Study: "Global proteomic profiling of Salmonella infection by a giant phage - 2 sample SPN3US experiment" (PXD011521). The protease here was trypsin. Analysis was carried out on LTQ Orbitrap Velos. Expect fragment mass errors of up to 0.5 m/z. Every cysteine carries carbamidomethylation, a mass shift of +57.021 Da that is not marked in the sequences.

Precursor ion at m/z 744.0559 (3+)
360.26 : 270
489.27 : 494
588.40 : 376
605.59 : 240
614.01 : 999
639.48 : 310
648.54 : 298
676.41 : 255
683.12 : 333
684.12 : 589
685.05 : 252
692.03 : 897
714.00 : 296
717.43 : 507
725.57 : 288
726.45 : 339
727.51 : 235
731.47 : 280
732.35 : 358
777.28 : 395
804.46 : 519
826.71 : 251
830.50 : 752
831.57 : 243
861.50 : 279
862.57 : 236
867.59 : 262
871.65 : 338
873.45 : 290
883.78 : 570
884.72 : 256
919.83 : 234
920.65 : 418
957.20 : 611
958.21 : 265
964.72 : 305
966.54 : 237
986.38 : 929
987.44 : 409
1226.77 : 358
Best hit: (fo)-IFTEEGVSIPVTVIEVEANR
Confidence: speculative, 35%
Precursor neutral mass: 2229.146 Da
Marked peaks:
360.26: y3+
489.27: y4+
588.40: y5+
614.01: y11++
692.03: b13-H2O++
714.00: y13++
717.43: y6+
804.46: b7+
830.50: y7+
831.57: y7+ isotope
871.65: b16++
873.45: b8-H2O+
1226.77: y11+